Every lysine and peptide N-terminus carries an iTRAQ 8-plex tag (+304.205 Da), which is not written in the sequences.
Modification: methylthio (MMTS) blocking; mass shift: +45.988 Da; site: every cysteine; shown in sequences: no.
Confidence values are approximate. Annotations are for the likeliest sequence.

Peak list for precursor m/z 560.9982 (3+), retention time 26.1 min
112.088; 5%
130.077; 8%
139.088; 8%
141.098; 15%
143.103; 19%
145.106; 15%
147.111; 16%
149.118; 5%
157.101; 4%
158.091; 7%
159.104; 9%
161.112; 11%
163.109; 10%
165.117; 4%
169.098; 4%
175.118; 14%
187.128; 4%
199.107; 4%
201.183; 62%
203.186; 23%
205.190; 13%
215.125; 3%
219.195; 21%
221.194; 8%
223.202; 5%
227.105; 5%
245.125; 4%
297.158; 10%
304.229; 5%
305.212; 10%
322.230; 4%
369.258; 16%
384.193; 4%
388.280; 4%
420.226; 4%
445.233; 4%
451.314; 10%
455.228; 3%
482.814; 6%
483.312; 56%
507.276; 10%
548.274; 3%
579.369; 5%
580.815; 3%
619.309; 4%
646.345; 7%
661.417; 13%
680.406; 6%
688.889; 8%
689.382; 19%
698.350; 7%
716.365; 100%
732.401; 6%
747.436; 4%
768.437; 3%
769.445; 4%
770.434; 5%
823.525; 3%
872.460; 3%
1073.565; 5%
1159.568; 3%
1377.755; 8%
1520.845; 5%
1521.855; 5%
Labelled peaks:
175.118 → y1 +R
420.226 → y4 +SAS
548.274 → y5 +Q
619.309 → y6 +A
716.365 → y7 +P
369.258 → b1²⁺ +K
483.312 → b3²⁺ +LD
158.091 → y1-NH3
245.125 → y2-NH3
698.350 → y7-H2O
305.212 → tag ion
Sequence: KLDPAQSASR [confident]
Chemical formula: C58[13C]14H125N21[15N]2O22
Calculated mass: 1679.9780 Da
Intensity explained: 33%
Bond coverage: 6 of 9
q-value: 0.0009
Species: Homo sapiens
Precursor neutral mass: 1679.973 Da
Order taken from the database: L2-D3, S7-S9

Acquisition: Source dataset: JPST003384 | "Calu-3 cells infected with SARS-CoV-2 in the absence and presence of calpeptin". This one is from Homo sapiens. Conditions of this sample: strain: Calu-3; material: cells. The peptides result from digestion with trypsin. The spectra were recorded on TripleTOF 5600.